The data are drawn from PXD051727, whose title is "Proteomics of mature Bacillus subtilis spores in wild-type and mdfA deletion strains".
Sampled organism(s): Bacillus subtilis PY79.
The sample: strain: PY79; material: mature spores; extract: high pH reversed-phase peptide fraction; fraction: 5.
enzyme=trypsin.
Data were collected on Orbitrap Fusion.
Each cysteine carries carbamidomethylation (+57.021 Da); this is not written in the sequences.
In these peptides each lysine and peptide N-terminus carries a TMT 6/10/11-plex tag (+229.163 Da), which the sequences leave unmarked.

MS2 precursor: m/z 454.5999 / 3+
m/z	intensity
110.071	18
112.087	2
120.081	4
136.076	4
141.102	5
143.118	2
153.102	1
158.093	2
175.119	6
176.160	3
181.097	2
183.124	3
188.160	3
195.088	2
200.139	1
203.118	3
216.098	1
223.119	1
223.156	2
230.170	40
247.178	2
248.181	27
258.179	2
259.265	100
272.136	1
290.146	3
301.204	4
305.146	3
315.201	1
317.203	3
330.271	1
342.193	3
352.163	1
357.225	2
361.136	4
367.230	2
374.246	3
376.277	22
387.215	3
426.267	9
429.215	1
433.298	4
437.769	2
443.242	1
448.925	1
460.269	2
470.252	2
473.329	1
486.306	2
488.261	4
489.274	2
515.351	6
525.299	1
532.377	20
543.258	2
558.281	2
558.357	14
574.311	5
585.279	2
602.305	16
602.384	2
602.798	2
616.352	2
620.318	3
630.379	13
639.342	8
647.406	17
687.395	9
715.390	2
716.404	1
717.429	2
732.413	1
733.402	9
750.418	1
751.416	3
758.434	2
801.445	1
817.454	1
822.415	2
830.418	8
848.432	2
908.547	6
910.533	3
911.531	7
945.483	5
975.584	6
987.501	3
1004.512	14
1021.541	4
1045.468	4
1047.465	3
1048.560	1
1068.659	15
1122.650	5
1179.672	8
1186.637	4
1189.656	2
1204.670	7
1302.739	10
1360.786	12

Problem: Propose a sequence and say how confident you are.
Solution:
1) EENLDRK - very likely, 95%

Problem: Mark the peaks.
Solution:
imm R-NH3	112.09
whole tag	230.17
y(2)-NH3²⁺	258.18
y(3)-H2O²⁺	315.20
y(1)	376.28
y(5)²⁺	437.77
prec-NH3³⁺	448.93
a(2)	460.27
b(2)-H2O	470.25
b(2)	488.26
y(2)-NH3	515.35
y(2)	532.38
a(3)	574.31
b(3)-NH3	585.28
b(3)	602.31
y(3)-NH3	630.38
y(3)	647.41
a(4)	687.40
b(4)	715.39
b(5)	830.42

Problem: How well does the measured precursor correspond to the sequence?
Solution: The calculated value is m/z 454.5978, and the resulting error is +4.6 ppm.

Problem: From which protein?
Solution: Ribonuclease Y (rny, O31774), residues 95 to 101.

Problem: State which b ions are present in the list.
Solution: b2, b3, b4 and b5.

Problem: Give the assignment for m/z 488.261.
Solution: m/z 488.261 is labelled b(2), which refers to the first 2 residues (EE), charge 1+.